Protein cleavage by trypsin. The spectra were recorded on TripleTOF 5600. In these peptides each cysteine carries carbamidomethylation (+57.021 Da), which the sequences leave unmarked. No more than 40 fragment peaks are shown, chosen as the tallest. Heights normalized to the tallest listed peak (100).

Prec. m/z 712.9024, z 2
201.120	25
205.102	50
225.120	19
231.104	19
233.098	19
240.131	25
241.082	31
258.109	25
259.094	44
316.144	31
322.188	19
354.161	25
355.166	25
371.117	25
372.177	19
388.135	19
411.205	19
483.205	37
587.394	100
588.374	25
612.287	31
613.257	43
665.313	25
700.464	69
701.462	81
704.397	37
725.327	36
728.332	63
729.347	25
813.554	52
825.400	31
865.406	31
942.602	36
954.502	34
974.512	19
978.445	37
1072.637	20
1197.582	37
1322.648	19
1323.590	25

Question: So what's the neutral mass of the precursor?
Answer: It is 1423.790 Da, since (m/z − 1.00728) × 2 gives that value.

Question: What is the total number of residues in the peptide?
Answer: Residues: 12.

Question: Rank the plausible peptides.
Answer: [Gln->pyro-Glu]-QLEEELLALQKK (99%)

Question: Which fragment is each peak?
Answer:
- y5, 587.394
- y6, 700.464
- y7, 813.554
- b4, 483.205
- prec-NH3 2+, 704.397
- y8, 942.602
- b6, 725.327
- b3, 354.161
- b2, 225.120

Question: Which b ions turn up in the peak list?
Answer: b2, b3, b4 and b6.

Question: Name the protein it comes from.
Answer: Tropomyosin 2 (beta) (tpm2, A0A8C7PGQ9), residues 75 to 86; number of other genes with the same peptide: 1.

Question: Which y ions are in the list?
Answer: y5, y6, y7 and y8.